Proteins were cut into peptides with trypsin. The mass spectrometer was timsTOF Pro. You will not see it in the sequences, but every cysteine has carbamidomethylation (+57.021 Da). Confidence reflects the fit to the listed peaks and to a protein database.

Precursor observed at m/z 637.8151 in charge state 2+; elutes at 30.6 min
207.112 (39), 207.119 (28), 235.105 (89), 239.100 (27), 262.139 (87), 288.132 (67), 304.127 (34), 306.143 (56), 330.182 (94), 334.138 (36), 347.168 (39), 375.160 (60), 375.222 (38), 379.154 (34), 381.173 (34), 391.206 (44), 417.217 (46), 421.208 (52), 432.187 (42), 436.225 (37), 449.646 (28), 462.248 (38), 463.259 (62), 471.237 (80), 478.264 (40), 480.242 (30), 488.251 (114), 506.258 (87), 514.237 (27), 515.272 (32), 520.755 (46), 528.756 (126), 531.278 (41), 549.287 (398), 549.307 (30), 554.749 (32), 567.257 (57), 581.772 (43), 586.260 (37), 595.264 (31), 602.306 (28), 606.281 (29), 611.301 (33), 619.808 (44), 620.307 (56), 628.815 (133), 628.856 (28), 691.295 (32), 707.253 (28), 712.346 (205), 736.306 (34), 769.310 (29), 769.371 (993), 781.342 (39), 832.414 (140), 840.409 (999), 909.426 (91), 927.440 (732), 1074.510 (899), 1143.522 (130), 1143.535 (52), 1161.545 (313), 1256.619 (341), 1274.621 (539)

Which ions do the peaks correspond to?
207.112 = int. SF-CO, 235.105 = int. SF, 262.139 = y2, 288.132 = int. FSA-H2O, 306.143 = int. FSA, 330.182 = b3-H2O, 375.222 = y3, 417.217 = b4-H2O, 462.248 = y4, 478.264 = a5, 488.251 = b5-H2O, 506.258 = b5, 528.756 = y10-H2O++, 531.278 = y5-H2O, 549.287 = y5, 628.815 = p-H2O++, 712.346 = y6, 769.371 = y7, 840.409 = y8, 909.426 = y9-H2O, 927.440 = y9, 1074.510 = y10, 1143.535 = y11-H2O, 1161.545 = y11, 1274.621 = p

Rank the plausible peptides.
1. LSFSAGYSSIDK (0.99)

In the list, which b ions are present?
b5.